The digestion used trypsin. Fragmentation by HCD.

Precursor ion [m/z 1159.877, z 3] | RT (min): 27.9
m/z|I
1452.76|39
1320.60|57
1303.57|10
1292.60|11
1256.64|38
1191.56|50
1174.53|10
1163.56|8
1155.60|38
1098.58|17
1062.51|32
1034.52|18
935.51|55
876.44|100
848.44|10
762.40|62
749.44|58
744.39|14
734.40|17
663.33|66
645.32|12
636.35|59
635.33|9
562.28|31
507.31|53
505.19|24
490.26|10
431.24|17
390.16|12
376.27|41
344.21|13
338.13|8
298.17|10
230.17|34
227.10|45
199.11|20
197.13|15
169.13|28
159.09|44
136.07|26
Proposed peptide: [TMT6plex]-NSMTVNWEEPEYDGGSPVTGYWLEMK[TMT6plex] (prob. 99%)
Monoisotopic mass: 3476.6310 Da
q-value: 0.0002
Order not fixed by the main ion series: P10-S16, P17-V18
Fragment annotation: 876.44: b6+, 663.33: b4+, 762.40: b5+, 636.35: y3+, 749.44: y4+, 1320.60: b9+, 935.51: y5+, 507.31: y2+, 1191.56: b8+, 227.10: int(EP), 159.09: W immonium, 376.27: y1+, 1452.76: y10+, 1155.60: y7+, 1256.64: y8+, 230.17: whole tag, 1062.51: b7+, 562.28: b3+, 169.13: int(PV-CO), 136.07: Y immonium, 505.19: int(PEYD), 199.11: int(EP-CO), 1034.52: a7+, 734.40: a5+, 1098.58: y6+, 431.24: b2+, 197.13: int(PV), 744.39: b5-H2O+, 344.21: b1+, 390.16: int(PEY), 645.32: b4-H2O+, 1292.60: a9+, 298.17: int(PVT), 1174.53: b8-NH3+, 1303.57: b9-NH3+, 848.44: a6+, 635.33: a4+, 1163.56: a8+